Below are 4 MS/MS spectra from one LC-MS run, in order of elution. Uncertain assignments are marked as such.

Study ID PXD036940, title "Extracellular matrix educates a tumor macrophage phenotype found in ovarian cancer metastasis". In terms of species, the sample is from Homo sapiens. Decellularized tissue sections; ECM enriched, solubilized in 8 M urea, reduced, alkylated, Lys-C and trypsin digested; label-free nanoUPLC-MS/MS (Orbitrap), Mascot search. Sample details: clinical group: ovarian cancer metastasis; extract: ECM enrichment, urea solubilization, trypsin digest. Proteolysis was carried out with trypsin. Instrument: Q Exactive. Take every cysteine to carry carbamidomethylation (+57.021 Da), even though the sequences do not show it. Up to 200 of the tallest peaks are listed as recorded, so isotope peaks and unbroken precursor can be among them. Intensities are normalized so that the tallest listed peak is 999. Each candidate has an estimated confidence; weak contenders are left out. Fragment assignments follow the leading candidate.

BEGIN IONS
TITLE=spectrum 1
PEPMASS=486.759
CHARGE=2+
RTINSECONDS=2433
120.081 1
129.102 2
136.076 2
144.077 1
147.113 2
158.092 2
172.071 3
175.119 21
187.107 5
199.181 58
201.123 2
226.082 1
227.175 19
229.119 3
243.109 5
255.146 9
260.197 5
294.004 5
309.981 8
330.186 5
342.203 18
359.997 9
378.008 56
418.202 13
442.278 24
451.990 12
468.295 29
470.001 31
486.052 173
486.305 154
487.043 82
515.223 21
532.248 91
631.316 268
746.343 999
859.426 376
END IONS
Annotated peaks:
y1: 175.12
y3: 418.20
y4: 532.25
y5: 631.32
y6: 746.34
y7: 859.43
b2: 227.18
b3: 342.20
y1-NH3: 158.09
y4-NH3: 515.22
a2: 199.18
internal LD-CO: 201.12
internal LD: 229.12
Proposed sequence: LLDVNNQ(deam)R
Estimated probability: 0.60
Alternative assignments: LLDVNN(deam)QR (0.35)
Localization is not certain.

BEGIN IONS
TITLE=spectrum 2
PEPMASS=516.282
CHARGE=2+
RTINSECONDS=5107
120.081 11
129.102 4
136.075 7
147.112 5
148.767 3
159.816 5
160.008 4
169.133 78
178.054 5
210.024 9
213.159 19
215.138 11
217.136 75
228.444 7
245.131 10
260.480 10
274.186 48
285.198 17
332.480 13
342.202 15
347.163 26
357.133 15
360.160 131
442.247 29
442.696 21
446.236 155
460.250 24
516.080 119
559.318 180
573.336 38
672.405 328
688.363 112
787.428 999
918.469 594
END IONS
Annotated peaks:
y2: 274.19
y4: 446.24
y5: 559.32
y6: 672.41
y7: 787.43
y8: 918.47
b2: 245.13
b3: 360.16
a2: 217.14
internal DLL: 342.20
Proposed sequence: IMDLLGDRV
Estimated probability: 0.99
Calculated mass: 1030.5481 Da

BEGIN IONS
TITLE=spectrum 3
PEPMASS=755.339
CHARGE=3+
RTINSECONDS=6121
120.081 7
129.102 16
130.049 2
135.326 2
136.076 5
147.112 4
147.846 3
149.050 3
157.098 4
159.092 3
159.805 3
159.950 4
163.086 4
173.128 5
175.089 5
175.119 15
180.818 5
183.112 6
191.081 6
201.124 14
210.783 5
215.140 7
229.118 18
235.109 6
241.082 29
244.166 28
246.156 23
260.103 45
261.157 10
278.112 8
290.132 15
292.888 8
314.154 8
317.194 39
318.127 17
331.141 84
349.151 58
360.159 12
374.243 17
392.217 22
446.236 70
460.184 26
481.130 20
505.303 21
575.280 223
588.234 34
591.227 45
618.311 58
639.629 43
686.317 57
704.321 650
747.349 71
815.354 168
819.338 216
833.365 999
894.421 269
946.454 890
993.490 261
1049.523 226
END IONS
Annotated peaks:
y1: 175.12
y2: 246.16
y3: 317.19
y4: 446.24
y5: 575.28
y7: 833.37
y8: 946.45
b3: 331.14
b4: 460.18
b5: 591.23
b7: 819.34
y6-H2O: 686.32
y7-H2O: 815.35
a2: 175.09
internal LD-CO: 201.12
internal LD: 229.12
internal MLD: 360.16
Proposed sequence: MAQQ(deam)MLDLEEQLEEEEAAR
Estimated probability: 0.90
Alternative assignments: MAQ(deam)QMLDLEEQLEEEEAAR (0.05)
Localization is not certain.
Calculated mass: 2262.9984 Da

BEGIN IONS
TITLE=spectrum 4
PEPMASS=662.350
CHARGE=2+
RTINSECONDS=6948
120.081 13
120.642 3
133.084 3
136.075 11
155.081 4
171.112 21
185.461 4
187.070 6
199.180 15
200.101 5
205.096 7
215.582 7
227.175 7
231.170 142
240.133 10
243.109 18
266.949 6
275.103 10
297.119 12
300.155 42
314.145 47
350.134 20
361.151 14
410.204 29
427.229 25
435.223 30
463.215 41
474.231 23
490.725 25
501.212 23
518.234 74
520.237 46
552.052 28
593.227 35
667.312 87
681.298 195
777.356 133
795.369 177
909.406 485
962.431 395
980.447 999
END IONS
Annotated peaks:
y2: 231.17
b2: 171.11
b3: 300.16
b4: 463.22
b5: 520.24
b6: 667.31
b7: 795.37
b8: 909.41
b9: 980.45
b7-H2O: 777.36
b9-H2O: 962.43
a4: 435.22
internal GE: 187.07
internal LI-CO: 199.18
internal GF: 205.10
internal LI: 227.18
internal QN: 243.11
internal QNA: 314.15
internal GEY: 350.13
internal QNAL: 427.23
immonium F: 120.08
immonium Y: 136.08
Proposed sequence: LGEYGFQNALIV
Estimated probability: 0.99
Calculated mass: 1322.6871 Da